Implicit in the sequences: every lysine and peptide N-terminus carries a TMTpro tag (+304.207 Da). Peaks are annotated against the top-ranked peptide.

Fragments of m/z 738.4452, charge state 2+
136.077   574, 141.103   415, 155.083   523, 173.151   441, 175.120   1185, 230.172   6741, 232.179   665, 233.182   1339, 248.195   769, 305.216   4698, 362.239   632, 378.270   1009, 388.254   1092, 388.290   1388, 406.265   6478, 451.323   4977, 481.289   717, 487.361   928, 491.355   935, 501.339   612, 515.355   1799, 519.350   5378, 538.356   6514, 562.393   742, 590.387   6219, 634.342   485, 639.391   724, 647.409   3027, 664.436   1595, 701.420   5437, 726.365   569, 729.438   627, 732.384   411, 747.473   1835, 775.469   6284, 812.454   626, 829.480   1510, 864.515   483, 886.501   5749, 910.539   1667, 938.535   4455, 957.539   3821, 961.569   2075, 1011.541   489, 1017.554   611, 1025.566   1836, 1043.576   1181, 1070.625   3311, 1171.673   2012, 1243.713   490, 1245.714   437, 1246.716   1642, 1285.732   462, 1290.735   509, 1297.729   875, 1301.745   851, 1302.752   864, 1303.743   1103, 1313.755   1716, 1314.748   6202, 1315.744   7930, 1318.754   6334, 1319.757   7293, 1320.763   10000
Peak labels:
m/z 451.323: y1 +K
m/z 538.356: y2 +S
m/z 701.420: y3 +Y
m/z 829.480: y4 +Q
m/z 886.501: y5 +G
m/z 957.539: y6 +A
m/z 1070.625: y7 +L
m/z 406.265: b1 +T
m/z 519.350: b2 +L
m/z 590.387: b3 +A
m/z 647.409: b4 +G
m/z 775.469: b5 +Q
m/z 938.535: b6 +Y
m/z 1025.566: b7 +S
m/z 812.454: y4-17
m/z 501.339: b2-18
m/z 378.270: a1
m/z 491.355: a2
m/z 562.393: a3
m/z 747.473: a5
m/z 910.539: a6
m/z 729.438: p-18^2
m/z 136.077: Imm-Y
m/z 305.216: whole tag
Putative peptide: TLAGQYSK, high
Precursor mass error: +8.0 ppm
Cleavages seen: 7 of 7
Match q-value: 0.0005
Protein: Disintegrin and metalloproteinase domain-containing protein 23 (Adam23, Q9R1V7)
Neutral mass: 1474.876 Da

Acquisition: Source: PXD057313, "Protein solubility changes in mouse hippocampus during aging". Biological source: Mus musculus. The protein sample was treated with trypsin for digestion. Tandem mass spectra were obtained on Orbitrap Exploris 480 by means of HCD fragmentation.